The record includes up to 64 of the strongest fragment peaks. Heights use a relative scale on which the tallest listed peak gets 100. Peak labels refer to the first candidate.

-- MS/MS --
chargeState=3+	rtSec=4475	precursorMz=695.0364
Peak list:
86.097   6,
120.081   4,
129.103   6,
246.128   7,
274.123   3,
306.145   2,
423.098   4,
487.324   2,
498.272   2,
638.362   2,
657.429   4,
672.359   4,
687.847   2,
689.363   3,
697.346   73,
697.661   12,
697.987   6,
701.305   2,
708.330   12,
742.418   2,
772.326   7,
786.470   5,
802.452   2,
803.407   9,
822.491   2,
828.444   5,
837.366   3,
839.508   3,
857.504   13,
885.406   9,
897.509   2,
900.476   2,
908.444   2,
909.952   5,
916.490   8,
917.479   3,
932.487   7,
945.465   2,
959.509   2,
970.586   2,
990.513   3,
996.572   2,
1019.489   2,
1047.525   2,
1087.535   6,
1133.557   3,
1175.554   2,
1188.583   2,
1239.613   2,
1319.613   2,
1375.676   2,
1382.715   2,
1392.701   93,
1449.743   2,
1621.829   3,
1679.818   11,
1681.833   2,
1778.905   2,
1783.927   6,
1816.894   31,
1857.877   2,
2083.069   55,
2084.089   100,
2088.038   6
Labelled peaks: 86.097 Imm-L/I | 672.359 y6 | 689.363 precursor-NH3^3 | 803.407 y7 | 916.490 y8 | 959.509 b9 | 1239.613 y11 | 1449.743 y13 | 1621.829 y15
Interpretation: KYGITAPIDAHLMVSPVDR [90%]
PTMs: none
Elemental formula: C93H151N25O27S
Calculated monoisotopic mass: 2082.0932 Da
Mass error: -2.8 ppm
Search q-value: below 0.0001
Source protein: Ribulose-phosphate 3-epimerase (rpe, C3K312)
Species: Pseudomonas fluorescens
Precursor neutral mass: 2082.087 Da
Residues whose order the peaks leave open: K1-I4, T5-A6, P7-I8, A10-H11, V14-R19

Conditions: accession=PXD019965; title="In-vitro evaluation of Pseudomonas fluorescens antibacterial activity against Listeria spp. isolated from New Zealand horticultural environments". Source species: Pseudomonas fluorescens. Pseudomonas fluorescens isolates from an apple packhouse that inhibit Listeria on solid media were profiled by whole-cell lysate proteomics to compare secretion system proteins, especially the type VI secretion system, among strains. Four strains were analysed. Cultures grown 24 h in BHI broth, pelleted; whole-cell lysates urea-denatured, cysteines alkylated with iodoacetamide, trypsin digested; nanoLC-MS/MS on TripleTOF 6600 with information-dependent acquisition, ProteinPilot search against UniProt P. fluorescens. Sample conditions: material: cells; medium: BHI broth; time: 24 h growth; extract: whole-cell lysate, tryptic digest. The digesting enzyme was trypsin. Tandem mass spectra were obtained on TripleTOF 6600.